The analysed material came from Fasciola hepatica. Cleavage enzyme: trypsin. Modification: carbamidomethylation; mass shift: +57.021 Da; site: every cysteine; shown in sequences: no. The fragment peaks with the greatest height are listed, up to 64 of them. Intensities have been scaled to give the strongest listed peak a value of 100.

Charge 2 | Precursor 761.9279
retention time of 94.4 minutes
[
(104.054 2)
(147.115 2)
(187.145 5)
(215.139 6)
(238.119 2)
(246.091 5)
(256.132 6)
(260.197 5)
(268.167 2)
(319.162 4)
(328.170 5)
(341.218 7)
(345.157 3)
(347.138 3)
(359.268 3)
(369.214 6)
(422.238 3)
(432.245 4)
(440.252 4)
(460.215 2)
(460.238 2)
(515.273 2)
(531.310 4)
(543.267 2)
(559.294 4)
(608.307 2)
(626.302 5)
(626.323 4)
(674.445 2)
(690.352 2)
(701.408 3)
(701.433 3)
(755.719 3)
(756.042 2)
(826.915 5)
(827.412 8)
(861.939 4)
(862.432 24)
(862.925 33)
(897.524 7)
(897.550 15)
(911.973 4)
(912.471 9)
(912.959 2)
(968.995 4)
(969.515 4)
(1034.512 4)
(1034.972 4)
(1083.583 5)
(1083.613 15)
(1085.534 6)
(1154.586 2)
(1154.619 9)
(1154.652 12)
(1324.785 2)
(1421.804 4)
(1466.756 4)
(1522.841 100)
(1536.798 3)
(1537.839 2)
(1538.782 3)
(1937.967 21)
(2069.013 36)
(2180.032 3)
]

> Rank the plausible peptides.
- TPGIAGEPVGLVIDGK (almost certain)

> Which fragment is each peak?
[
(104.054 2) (unknown)
(147.115 2) (y1)
(187.145 5) (unknown)
(215.139 6) (unknown)
(238.119 2) (b3-H2O)
(246.091 5) (unknown)
(256.132 6) (b3)
(260.197 5) (unknown)
(268.167 2) (unknown)
(319.162 4) (y3)
(328.170 5) (unknown)
(341.218 7) (a4)
(345.157 3) (unknown)
(347.138 3) (unknown)
(359.268 3) (unknown)
(369.214 6) (b4)
(422.238 3) (b5-H2O)
(432.245 4) (y4)
(440.252 4) (b5)
(460.215 2) (unknown)
(460.238 2) (unknown)
(515.273 2) (unknown)
(531.310 4) (y5)
(543.267 2) (unknown)
(559.294 4) (unknown)
(608.307 2) (b7-H2O)
(626.302 5) (unknown)
(626.323 4) (b7)
(674.445 2) (unknown)
(690.352 2) (unknown)
(701.408 3) (y7)
(701.433 3) (unknown)
(755.719 3) (unknown)
(756.042 2) (unknown)
(826.915 5) (unknown)
(827.412 8) (unknown)
(861.939 4) (unknown)
(862.432 24) (unknown)
(862.925 33) (unknown)
(897.524 7) (unknown)
(897.550 15) (y9)
(911.973 4) (unknown)
(912.471 9) (unknown)
(912.959 2) (unknown)
(968.995 4) (unknown)
(969.515 4) (unknown)
(1034.512 4) (unknown)
(1034.972 4) (unknown)
(1083.583 5) (unknown)
(1083.613 15) (y11)
(1085.534 6) (unknown)
(1154.586 2) (unknown)
(1154.619 9) (unknown)
(1154.652 12) (y12)
(1324.785 2) (unknown)
(1421.804 4) (y15)
(1466.756 4) (unknown)
(1522.841 100) (unknown)
(1536.798 3) (unknown)
(1537.839 2) (unknown)
(1538.782 3) (unknown)
(1937.967 21) (unknown)
(2069.013 36) (unknown)
(2180.032 3) (unknown)
]